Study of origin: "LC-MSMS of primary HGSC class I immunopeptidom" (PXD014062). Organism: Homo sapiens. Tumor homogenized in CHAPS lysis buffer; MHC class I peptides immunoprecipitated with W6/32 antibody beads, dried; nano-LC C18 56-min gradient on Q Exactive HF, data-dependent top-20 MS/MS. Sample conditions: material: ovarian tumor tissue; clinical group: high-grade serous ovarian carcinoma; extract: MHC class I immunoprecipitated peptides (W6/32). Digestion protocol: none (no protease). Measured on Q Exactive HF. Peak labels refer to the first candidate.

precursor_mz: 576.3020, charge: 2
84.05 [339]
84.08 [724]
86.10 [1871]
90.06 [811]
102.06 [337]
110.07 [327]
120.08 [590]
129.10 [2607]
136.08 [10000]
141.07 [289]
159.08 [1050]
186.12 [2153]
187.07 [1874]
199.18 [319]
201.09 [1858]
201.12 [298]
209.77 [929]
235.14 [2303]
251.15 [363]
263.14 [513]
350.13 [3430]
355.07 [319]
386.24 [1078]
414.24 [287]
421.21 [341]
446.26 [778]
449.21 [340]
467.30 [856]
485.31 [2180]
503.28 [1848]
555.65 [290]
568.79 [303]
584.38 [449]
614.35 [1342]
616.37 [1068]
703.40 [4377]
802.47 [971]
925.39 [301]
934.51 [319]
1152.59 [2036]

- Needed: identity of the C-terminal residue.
  It is alanine (A).

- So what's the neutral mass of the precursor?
  Using (m/z − 1.00728) × 2, the mass is 1150.589 Da.

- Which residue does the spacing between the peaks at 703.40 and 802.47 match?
  Here the gap is 99.07, a match for valine (V) with its residue mass of 99.07.

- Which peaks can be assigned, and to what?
  90.06  y1 +A
446.26  y4 +KVE
503.28  y5 +G
616.37  y6 +L
703.40  y7 +S
802.47  y8 +V
187.07  b2 +GE
350.13  b3 +Y
449.21  b4 +V
201.09  y2-H2O
159.08  a2
421.21  a4
186.12  internal GK
201.12  internal SL
235.14  internal YV-CO
263.14  internal YV
386.24  internal SLGK
414.24  internal GKVE
84.05  immonium E-H2O
84.08  immonium K-NH3
86.10  immonium L/I
102.06  immonium E
136.08  immonium Y

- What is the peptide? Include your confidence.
  GEYVSLGKVEA (0.99)